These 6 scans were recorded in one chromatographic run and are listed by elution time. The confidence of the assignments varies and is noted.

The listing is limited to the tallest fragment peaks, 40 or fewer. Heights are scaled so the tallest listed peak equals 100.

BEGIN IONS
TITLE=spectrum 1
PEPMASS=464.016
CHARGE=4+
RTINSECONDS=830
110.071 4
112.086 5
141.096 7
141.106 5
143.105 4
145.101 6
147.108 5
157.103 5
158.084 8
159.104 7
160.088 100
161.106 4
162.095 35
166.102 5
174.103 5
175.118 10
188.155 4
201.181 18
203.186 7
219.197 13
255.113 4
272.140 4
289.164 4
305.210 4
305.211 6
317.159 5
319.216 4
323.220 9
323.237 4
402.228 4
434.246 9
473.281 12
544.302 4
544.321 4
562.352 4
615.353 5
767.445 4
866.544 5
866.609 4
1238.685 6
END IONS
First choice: (+304.21)-EK(+304.21)AEGDAAALNR
Assignment confidence: strong, 90%
Other candidates: -
Monoisotopic mass: 1852.0264 Da
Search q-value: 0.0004
Protein match: Tropomyosin alpha-4 chain (Tpm4, Q6IRU2)
Species: Mus musculus
Observed mass: 1852.035 Da
Matched peaks: y1+ = 175.118, y2+ = 289.164, y4+ = 473.281, y5+ = 544.321, y6+ = 615.353, b2+ = 866.544, b6+ = 1238.685, y2-NH3+ = 272.140, immonium R-NH3 = 112.086, cleaved tag = 305.211

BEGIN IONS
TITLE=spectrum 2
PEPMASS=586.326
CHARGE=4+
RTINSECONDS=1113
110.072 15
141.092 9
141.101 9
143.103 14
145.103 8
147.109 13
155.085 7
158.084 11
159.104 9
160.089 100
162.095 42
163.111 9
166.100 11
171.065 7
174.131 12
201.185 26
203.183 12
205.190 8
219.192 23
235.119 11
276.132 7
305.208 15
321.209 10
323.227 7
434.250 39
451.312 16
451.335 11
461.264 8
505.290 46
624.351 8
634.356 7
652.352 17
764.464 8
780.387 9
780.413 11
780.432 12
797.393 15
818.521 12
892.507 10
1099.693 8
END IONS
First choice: (+304.21)-SSSSSGVPYSPAIPNK(+304.21)R
Assignment confidence: weak, 60%
Other candidates: -
Observed mass: 2341.275 Da
Matched peaks: y4+ = 818.521, y7+ = 1099.693, b6+ = 797.393, y11-H2O++ = 764.464, b2-H2O+ = 461.264

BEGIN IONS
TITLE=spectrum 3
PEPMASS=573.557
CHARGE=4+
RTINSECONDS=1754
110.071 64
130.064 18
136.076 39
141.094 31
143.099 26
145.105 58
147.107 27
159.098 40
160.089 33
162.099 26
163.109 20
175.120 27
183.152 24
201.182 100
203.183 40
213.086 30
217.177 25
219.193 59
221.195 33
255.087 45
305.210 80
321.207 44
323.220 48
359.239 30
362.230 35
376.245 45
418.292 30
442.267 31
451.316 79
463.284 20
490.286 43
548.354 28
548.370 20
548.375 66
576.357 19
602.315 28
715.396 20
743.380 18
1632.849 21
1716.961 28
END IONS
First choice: (+304.21)-HTPVDHPDYPLLQDALR
Assignment confidence: strong, 90%
Other candidates: -
Monoisotopic mass: 2290.2013 Da
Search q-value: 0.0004
Protein match: Active breakpoint cluster region-related protein (Abr, Q5SSL4)
Species: Mus musculus
Observed mass: 2290.199 Da
Matched peaks: y1+ = 175.120, y3+ = 359.239, y5+ = 602.315, y6+ = 715.396, y8++ = 463.284, b1+ = 442.267, immonium H = 110.071, immonium Y = 136.076, cleaved tag = 305.210

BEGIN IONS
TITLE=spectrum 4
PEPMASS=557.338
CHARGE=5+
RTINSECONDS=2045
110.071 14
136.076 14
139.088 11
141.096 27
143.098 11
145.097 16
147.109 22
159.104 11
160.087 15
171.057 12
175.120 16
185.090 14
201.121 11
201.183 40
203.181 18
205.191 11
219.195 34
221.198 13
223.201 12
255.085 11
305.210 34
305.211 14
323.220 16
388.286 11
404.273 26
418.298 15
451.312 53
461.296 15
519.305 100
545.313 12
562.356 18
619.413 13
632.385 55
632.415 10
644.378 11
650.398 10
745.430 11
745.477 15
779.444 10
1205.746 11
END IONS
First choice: (+304.21)-VDIIETSVK(+304.21)PSILEAQK(+304.21)
Assignment confidence: strong, 90%
Other candidates: -
Monoisotopic mass: 2781.6620 Da
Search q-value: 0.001
Protein match: Elongator complex protein 1 (Elp1, Q7TT37)
Species: Mus musculus
Observed mass: 2781.654 Da
Matched peaks: y1+ = 451.312, y3+ = 650.398, y4+ = 779.444, b1+ = 404.273, b2+ = 519.305, b3+ = 632.385, b4+ = 745.477, y2-NH3+ = 562.356, cleaved tag = 305.210

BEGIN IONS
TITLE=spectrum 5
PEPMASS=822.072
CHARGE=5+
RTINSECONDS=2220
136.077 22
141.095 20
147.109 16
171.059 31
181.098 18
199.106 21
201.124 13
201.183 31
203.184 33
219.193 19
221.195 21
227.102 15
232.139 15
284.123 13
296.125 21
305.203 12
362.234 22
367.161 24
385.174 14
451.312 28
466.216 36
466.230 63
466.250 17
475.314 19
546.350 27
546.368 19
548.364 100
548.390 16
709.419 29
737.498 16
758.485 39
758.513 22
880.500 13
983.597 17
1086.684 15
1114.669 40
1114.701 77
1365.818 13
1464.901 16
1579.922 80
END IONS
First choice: (+304.21)-K(+304.21)YTLPPGVDPTLVSSSLSPEGTLTVEAPLPK(+304.21)
Assignment confidence: weak, 60%
Other candidates: -
Observed mass: 4105.324 Da
Matched peaks: y1+ = 451.312, y2+ = 548.364, y4+ = 758.513, b1+ = 737.498, b4+ = 1114.701, b7+ = 1365.818, b8+ = 1464.901, b9+ = 1579.922, b3-H2O+ = 983.597, b11-H2O++ = 880.500, PEG internal = 284.123, PPGVD internal = 466.230, immonium Y = 136.077

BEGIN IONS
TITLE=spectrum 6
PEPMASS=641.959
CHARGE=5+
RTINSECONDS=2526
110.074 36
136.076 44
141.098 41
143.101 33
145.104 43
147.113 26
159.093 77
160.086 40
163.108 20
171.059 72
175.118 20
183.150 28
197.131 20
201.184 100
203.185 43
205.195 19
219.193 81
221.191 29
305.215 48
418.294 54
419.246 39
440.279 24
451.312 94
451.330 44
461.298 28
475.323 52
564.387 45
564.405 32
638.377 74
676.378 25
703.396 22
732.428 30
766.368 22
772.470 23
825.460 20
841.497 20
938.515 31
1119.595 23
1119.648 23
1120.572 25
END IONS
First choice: (+304.21)-LGYWNQQMVPIK(+304.21)EMTDVLK(+304.21)
Assignment confidence: strong, 90%
Other candidates: -
Monoisotopic mass: 3204.7807 Da
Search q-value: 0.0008
Observed mass: 3204.759 Da
Matched peaks: y1+ = 451.312, y2+ = 564.405, y5++ = 440.279, b1+ = 418.294, b2+ = 475.323, b3+ = 638.377, b5+ = 938.515, immonium Y = 136.076, immonium W = 159.093, cleaved tag = 305.215

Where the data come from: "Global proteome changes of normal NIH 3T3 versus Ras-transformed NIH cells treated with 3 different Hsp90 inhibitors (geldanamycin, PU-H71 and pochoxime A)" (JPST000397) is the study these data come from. The sample derives from Mus musculus. Sample conditions: material: cultured fibroblast cells; time: 24 h treatment; medium: DMEM with 10% fetal bovine serum; mixed in run: normal NIH-3T3 and Ras-transformed NIH-3T3 cells treated with vehicle (DMSO), geldanamycin, PU-H71 or pochoxime A. Proteins were digested with trypsin. These spectra were measured on TripleTOF 5600.